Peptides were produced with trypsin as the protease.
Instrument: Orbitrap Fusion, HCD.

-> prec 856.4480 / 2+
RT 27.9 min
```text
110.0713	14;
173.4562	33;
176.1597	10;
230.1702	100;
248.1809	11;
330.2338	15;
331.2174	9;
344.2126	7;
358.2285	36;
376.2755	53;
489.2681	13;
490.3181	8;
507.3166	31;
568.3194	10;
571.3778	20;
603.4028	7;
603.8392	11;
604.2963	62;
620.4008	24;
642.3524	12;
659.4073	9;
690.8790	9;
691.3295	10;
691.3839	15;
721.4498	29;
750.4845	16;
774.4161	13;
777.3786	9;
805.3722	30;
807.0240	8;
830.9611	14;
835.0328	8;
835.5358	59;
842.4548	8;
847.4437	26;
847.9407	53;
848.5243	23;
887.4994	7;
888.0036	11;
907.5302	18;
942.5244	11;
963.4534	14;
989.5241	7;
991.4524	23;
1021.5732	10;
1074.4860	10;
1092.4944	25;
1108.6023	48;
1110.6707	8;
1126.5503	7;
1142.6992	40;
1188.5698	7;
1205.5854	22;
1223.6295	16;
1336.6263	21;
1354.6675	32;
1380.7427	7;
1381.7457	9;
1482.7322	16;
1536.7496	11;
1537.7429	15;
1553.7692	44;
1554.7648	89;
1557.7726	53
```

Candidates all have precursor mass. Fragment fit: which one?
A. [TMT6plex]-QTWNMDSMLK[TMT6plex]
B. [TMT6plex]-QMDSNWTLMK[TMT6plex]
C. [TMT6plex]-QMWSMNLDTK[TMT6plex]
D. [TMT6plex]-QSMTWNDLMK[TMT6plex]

Selected: B, [TMT6plex]-QMDSNWTLMK[TMT6plex]. The matched b and y ions number 6 for A, 18 for B, 6 for C and 8 for D.

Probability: 0.99
Matched peaks:
mz,ion
230.17,intact tag
604.30,b3+
376.28,y1+
847.94,prec-NH3++
1108.60,y7+
358.23,b1+
1354.67,y9+
507.32,y2+
805.37,b5+
721.45,y4+
847.44,prec-H2O++
1092.49,b7+
620.40,y3+
991.45,b6+
1205.59,b8+
1336.63,b9+
907.53,y5+
1223.63,y8+
330.23,a1+
963.45,a6+
489.27,b2+
1021.57,y6+
691.33,b4+
1074.49,b7-H2O+
777.38,a5+